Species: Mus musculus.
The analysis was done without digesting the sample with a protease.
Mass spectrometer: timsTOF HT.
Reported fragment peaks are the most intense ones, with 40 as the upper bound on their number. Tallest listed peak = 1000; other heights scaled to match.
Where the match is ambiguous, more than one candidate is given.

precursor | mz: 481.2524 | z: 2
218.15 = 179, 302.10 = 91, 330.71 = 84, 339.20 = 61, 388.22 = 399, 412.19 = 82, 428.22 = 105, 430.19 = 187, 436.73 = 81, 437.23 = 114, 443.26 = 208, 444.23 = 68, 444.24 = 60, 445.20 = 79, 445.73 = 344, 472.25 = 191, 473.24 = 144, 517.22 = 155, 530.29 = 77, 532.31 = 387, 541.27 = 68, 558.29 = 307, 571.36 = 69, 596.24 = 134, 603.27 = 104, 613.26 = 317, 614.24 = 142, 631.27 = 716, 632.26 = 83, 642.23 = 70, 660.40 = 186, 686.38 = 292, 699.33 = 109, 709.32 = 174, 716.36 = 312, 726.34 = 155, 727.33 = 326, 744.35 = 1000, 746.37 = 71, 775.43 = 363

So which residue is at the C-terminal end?
That is alanine (A).

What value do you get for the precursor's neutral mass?
It comes to 960.490 Da, via (m/z − 1.00728) × 2.

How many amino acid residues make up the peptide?
9 residues in total.

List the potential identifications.
GEDKSNIKA
Match confidence: 99%

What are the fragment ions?
y2 218.15, b3 302.10, y6^2 330.71, y7^2 388.22, b4-18 412.19, b8-17^2 428.22, b4 430.19, b8^2 436.73, internal-KSNI 443.26, y8-17^2 444.23, internal-DKSN 445.20, parent-18^2 472.25, b5 517.22, y5 532.31, a6 603.27, b6-18 613.26, b6-17 614.24, b6 631.27, y6 660.40, a7 716.36, b7-18 726.34, b7-17 727.33, b7 744.35, y7 775.43

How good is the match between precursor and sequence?
That is an error of +2.7 ppm, since the calculated m/z is 481.2511.